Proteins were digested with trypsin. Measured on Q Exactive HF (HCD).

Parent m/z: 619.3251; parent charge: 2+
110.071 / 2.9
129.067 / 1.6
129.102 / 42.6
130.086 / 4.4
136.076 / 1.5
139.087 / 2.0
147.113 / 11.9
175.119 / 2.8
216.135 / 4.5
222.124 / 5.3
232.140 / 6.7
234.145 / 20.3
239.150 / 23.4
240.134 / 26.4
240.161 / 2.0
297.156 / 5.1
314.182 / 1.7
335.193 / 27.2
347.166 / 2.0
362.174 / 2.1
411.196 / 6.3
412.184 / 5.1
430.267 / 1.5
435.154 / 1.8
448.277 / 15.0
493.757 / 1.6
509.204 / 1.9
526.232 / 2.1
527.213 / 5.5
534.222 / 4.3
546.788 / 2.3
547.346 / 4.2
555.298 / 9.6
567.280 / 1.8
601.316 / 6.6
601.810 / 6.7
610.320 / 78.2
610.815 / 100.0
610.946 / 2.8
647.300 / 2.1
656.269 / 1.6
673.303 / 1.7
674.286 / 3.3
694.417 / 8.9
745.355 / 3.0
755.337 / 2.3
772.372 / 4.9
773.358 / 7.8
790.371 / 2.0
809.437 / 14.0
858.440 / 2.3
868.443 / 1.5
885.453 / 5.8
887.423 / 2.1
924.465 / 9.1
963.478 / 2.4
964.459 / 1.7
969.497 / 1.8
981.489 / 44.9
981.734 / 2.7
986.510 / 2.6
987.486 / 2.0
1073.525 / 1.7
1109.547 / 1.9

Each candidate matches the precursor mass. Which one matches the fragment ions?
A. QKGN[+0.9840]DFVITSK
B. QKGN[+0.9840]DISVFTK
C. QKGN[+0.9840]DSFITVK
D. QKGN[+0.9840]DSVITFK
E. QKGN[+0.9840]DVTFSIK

A, peptide QKGN[+0.9840]DFVITSK.

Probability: 99%
Ions assigned: y1-H2O = 129.102 | y1-NH3 = 130.086 | y1 = 147.113 | y2-H2O = 216.135 | y2 = 234.145 | b2-H2O = 239.150 | b2-NH3 = 240.134 | b3-NH3 = 297.156 | b3 = 314.182 | y3 = 335.193 | b4-H2O = 411.196 | b4-NH3 = 412.184 | y4-H2O = 430.267 | int. GN[+0.9840]DF = 435.154 | y4 = 448.277 | b9-H2O 2+ = 493.757 | b5-H2O = 526.232 | b5-NH3 = 527.213 | y10-NH3 2+ = 546.788 | y5 = 547.346 | y10 2+ = 555.298 | parent-H2O 2+ = 610.320 | parent-NH3 2+ = 610.815 | b6-NH3 = 674.286 | y6 = 694.417 | b7 = 790.371 | y7 = 809.437 | b8-H2O = 885.453 | y8 = 924.465 | y9-H2O = 963.478 | y9-NH3 = 964.459 | y9 = 981.489 | b9-NH3 = 987.486 | b10-H2O = 1073.525